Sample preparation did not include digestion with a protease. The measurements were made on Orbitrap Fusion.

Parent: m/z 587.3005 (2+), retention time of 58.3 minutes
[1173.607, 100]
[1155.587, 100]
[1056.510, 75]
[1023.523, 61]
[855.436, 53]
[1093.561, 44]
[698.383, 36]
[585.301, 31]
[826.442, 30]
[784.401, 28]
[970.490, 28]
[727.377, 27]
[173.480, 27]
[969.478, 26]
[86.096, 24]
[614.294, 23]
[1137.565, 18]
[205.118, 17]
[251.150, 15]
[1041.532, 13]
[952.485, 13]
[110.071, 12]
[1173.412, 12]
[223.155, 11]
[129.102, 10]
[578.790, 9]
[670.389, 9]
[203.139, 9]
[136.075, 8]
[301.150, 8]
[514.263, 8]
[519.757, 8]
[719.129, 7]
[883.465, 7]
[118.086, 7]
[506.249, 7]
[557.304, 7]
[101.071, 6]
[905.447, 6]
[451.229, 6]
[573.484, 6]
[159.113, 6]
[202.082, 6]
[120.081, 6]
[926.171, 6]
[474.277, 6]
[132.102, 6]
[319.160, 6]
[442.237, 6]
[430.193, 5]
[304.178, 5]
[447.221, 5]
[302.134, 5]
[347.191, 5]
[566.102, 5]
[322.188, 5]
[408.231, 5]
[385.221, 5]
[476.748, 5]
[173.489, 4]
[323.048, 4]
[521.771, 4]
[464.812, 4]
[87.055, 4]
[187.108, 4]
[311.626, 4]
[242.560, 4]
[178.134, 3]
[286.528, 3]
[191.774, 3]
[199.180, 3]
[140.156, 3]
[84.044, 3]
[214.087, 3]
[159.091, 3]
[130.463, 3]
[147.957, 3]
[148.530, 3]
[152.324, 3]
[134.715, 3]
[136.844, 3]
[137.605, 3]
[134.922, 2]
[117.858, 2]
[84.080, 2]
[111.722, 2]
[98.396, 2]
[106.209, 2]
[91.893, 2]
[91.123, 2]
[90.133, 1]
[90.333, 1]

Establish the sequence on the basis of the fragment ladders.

The precursor appears at m/z 587.3005 with charge 2+; its neutral mass is 1172.586 Da.

Starting from water plus a proton (19.018), the y series reads from the C-terminus:
y1 118.086: +99.068 = V
y2 205.118: +87.032 = S
y3 319.160: +114.042 = N
y(n) 447.221: +128.061 = tentatively Q, or A + G, order unknown
How far from the last y ion to MH+? 726.37 = residues not identified by this step

With a proton (1.007) as the starting point, the b ladder from the N-terminus reads:
b2 251.150: +250.143 = tentatively H + L/I, order unknown
b3 322.188: +71.038 = A
b4 451.229: +129.041 = E
b5 614.294: +163.065 = Y
b6 727.377: +113.083 = L/I
b7 784.401: +57.024 = G
b8 855.436: +71.035 = A
b9 969.478: +114.042 = N
b10 1056.510: +87.032 = S
Gap between the last b ion and the whole peptide (MH+, less water): 99.07 = V

So far the sequence reads <250.143>AEYLGANSV, with masses in place of the unread parts. Each L may be isoleucine.

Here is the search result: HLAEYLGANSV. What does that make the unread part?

Gap 250.143 -> HL (250.143)
Calculated mass 1172.583 Da; observed 1172.586 Da.

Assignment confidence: almost certain, 99%
Interpreted peaks: 84.044 is Imm-E-18; 86.096 is Imm-L/I; 87.055 is Imm-N; 110.071 is Imm-H; 118.086 is y1; 136.075 is Imm-Y; 187.108 is y2-18; 205.118 is y2; 223.155 is a2; 251.150 is b2; 301.150 is y3-18; 302.134 is y3-17; 304.178 is b3-18; 319.160 is y3; 322.188 is b3; 430.193 is y5-17; 447.221 is y5; 451.229 is b4; 519.757 is b10-18^2; 578.790 is precursor-17^2; 614.294 is b5; 727.377 is b6; 784.401 is b7; 855.436 is b8; 969.478 is b9; 1056.510 is b10